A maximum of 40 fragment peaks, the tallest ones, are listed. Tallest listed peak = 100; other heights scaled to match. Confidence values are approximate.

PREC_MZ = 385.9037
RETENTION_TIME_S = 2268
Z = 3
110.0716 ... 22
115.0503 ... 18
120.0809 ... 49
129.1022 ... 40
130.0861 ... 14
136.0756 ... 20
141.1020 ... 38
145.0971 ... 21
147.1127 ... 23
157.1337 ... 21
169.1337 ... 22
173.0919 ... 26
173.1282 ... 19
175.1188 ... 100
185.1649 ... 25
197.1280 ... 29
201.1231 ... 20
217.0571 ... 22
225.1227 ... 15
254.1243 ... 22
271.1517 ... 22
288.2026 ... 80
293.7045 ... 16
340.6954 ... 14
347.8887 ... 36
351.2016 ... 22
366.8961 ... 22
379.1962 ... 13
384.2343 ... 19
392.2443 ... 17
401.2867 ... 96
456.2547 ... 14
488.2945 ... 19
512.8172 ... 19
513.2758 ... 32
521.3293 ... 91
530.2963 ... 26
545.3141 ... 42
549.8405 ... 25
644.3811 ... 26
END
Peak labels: 175.1188 [y_1], 288.2026 [y_2], 401.2867 [y_3], 521.3293 [y_7++], 347.8887 [y_7+++], 271.1517 [b_2], 384.2343 [b_3], 513.2758 [b_4], 512.8172 [y_7-NH3++], 254.1243 [b_2-NH3]
Top hit: NRLEK(gg)LLR
Chance of being right: 99%
Could also be: n/a
Mods: a diglycine remnant of ubiquitin on K5
Calculated monoisotopic mass: 1154.6884 Da
Share of listed intensity explained: 43%
Backbone bonds with an ion: 7 of 7
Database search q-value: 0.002
From protein: Arm repeat-containing protein (A0A0F7STL7)
Protein's organism: Phaffia rhodozyma
Observed mass: 1154.689 Da

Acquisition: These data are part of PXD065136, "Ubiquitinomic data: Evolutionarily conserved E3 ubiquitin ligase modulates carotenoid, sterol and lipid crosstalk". The specimen is from Phaffia rhodozyma. Sample details: strain: CBS 6938; genotype: wild type; material: cells; time: 12 h culture; extract: K-ε-GG ubiquitin remnant peptide enrichment. Protease used: trypsin. Fragmentation: HCD; instrument: Q Exactive HF-X.